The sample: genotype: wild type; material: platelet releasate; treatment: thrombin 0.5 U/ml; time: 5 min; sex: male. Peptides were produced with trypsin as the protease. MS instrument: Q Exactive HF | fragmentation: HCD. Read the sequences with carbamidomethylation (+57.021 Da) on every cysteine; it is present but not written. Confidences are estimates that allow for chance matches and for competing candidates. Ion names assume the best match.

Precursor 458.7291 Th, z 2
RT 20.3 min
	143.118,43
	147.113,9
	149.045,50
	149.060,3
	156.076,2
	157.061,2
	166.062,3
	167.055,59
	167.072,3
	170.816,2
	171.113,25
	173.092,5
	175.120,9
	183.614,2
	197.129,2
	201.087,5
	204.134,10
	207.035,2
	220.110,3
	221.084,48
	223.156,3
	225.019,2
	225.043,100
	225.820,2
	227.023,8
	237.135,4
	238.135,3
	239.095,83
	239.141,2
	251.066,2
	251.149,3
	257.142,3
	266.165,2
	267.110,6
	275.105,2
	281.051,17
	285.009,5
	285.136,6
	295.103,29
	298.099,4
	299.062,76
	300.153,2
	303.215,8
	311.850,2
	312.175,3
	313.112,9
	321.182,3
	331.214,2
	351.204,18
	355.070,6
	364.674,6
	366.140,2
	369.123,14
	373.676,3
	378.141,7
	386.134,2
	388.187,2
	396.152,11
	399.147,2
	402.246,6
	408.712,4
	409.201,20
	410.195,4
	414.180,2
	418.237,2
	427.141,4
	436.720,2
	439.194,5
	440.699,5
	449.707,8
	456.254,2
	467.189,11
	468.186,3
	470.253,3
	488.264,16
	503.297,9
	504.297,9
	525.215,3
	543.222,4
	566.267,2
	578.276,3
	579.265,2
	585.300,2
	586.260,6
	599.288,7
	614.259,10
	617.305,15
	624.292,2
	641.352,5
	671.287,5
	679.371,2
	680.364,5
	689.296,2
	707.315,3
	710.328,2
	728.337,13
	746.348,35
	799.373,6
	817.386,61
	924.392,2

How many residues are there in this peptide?
8 residues long.

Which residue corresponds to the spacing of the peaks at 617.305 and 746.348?
Gap: 129.043 | Match: glutamine (Q) with deamidation | Residue mass: 129.043

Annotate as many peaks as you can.
* 143.118 = a2
* 147.113 = y1
* 171.113 = b2
* 204.134 = y2
* 300.153 = b3
* 351.204 = y3
* 364.674 = y6-H2O++
* 373.676 = y6++
* 378.141 = internal Q[Deamidated]EH-H2O
* 396.152 = internal Q[Deamidated]EH
* 409.201 = y7++
* 414.180 = internal EHF
* 467.189 = internal AQ[Deamidated]EH
* 470.253 = y4-H2O
* 488.264 = y4
* 543.222 = internal Q[Deamidated]EHF
* 566.267 = b5
* 599.288 = y5-H2O
* 617.305 = y5
* 728.337 = y6-H2O
* 746.348 = y6
* 799.373 = y7-H2O
* 817.386 = y7

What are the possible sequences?
VAQ[Deamidated]EHFGK
Probability: 99%
Close rivals: n/a

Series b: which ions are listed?
b2, b3 and b5.